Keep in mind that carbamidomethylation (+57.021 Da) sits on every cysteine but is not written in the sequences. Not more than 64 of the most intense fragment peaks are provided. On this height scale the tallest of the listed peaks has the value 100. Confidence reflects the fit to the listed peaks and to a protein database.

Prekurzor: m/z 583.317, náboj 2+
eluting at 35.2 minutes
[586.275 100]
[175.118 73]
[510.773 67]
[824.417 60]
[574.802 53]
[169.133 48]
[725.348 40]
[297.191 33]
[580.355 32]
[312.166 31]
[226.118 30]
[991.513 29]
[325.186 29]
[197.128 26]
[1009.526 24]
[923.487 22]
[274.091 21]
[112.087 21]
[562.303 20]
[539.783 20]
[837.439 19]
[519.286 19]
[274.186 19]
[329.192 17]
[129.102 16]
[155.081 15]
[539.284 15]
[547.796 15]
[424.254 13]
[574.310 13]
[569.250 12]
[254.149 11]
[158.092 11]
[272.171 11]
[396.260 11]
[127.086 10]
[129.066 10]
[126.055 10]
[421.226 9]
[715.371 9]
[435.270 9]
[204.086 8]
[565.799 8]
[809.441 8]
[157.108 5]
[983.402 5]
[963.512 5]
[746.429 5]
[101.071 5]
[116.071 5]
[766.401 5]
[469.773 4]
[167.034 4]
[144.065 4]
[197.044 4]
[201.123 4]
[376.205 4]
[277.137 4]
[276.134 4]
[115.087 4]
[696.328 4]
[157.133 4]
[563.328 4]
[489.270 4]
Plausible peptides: {"AGPVVRPCPGR": "confident, 99%"}
Mods: only the fixed ones | Share of listed intensity explained: 81% | Bonds covered: 8 of 10 | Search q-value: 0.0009 | From protein: Alpha-2-HS-glycoprotein (AHSG, A0A5F5Q0V8) | Species: Equus caballus | Precursor neutral mass: 1164.619 Da | Order not fixed by the main ion series: P7-C8, P9-G10
Annotated peaks: {"175.118": "y1", "329.192": "y3", "586.275": "y5", "421.226": "y7²⁺", "519.286": "y9²⁺", "547.796": "y10²⁺", "129.066": "b2", "226.118": "b3", "325.186": "b4", "424.254": "b5", "580.355": "b6", "837.439": "b8", "991.513": "b10", "157.108": "y1-H2O", "158.092": "y1-NH3", "312.166": "y3-NH3", "569.250": "y5-NH3", "725.348": "y6-NH3", "824.417": "y7-NH3", "923.487": "y8-NH3", "510.773": "y9-NH3²⁺", "539.284": "y10-NH3²⁺", "563.328": "b6-NH3", "101.071": "a2", "297.191": "a4", "396.260": "a5", "809.441": "a8", "963.512": "a10", "574.310": "prec-H2O²⁺", "574.802": "prec-NH3²⁺", "127.086": "internal GP-CO", "155.081": "internal GP", "169.133": "internal PV-CO", "197.128": "internal PV", "254.149": "internal GPV", "112.087": "immonium R-NH3", "539.783": "y10-NH3²⁺ M+1"}

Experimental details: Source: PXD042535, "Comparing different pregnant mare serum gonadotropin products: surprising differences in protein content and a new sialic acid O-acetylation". The sample under study is from Equus caballus. Sample conditions: material: pregnant mare serum gonadotropin product; product: company D. Protease: trypsin. The instrument used was Q Exactive.